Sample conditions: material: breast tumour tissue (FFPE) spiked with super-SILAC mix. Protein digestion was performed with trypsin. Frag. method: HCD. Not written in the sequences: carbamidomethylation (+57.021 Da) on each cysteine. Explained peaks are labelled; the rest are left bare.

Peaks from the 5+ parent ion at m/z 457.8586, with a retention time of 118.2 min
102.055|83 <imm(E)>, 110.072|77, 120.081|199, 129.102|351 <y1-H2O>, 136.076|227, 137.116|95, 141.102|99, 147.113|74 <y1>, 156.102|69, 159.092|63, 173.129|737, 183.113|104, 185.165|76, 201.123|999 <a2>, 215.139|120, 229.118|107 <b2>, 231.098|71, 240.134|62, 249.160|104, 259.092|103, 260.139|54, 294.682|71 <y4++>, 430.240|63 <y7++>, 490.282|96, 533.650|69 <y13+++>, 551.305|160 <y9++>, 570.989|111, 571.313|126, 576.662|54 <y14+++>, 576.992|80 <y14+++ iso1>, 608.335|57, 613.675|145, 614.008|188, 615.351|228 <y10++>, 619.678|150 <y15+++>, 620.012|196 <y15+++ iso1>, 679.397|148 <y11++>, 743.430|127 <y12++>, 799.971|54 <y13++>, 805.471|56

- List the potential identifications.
  DLSLEEIQKKLEAAEERRK [secure, 99%]

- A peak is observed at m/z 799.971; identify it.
  m/z: 799.971 | Ion: y13++ | Description: the last 13 residues (IQKKLEAAEERRK), charge 2+